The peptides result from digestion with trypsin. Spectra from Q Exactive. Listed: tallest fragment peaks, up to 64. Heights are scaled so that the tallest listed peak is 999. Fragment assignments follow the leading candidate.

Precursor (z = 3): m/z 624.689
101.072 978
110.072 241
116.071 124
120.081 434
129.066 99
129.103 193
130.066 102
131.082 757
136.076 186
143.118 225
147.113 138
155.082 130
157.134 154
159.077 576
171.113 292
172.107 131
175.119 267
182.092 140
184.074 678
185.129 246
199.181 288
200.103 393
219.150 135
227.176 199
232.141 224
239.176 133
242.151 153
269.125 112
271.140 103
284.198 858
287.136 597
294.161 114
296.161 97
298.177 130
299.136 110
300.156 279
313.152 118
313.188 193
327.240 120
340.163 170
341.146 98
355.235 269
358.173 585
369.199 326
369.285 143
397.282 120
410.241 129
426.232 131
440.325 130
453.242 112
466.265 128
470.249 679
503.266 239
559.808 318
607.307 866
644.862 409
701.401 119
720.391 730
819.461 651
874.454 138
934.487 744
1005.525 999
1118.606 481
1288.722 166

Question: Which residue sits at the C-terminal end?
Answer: Arginine, written R.

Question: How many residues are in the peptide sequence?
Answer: 18 residues long.

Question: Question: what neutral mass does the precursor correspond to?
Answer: The expression (m/z − 1.00728) × 3 evaluates to 1871.045 Da.

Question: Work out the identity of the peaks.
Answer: 101.072 is immonium Q, 110.072 is immonium H, 131.082 is a2, 143.118 is internal LG-CO, 157.134 is internal AL-CO, 159.077 is b2, 171.113 is internal LG, 172.107 is internal AQ-CO, 175.119 is y1, 185.129 is internal AL, 199.181 is internal LL-CO, 200.103 is internal AQ, 227.176 is internal LL, 232.141 is y2, 269.125 is b3-H2O, 271.140 is internal AQA, 284.198 is internal LLG, 287.136 is b3, 300.156 is internal LAD, 313.188 is internal QAL, 340.163 is b4-H2O, 341.146 is b4-NH3, 355.235 is internal ALLG, 358.173 is b4, 369.199 is y3, 397.282 is internal LLGL, 453.242 is b5-H2O, 470.249 is y4, 503.266 is y9++, 559.808 is y10++, 607.307 is y5, 644.862 is y12++, 701.401 is y13++, 720.391 is y6, 819.461 is y7, 934.487 is y8, 1005.525 is y9, 1118.606 is y10, 1288.722 is y12

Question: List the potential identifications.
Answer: SAQALLGLLADVLHTHGR
ID confidence: 99%

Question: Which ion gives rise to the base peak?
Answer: The signal at m/z 1005.525 corresponds to y9, namely the last 9 residues (ADVLHTHGR), charge 1+.

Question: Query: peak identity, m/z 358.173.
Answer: mz=358.173; ion=b4; description=the first 4 residues (SAQA), charge 1+

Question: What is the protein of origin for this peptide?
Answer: Nucleolar complex-associated protein 3 (NCU00337, Q7RZM7), residues 596 to 613.

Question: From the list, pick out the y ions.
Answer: y1, y2, y3, y4, y5, y6, y7, y8, y9, y10, y12 and y13.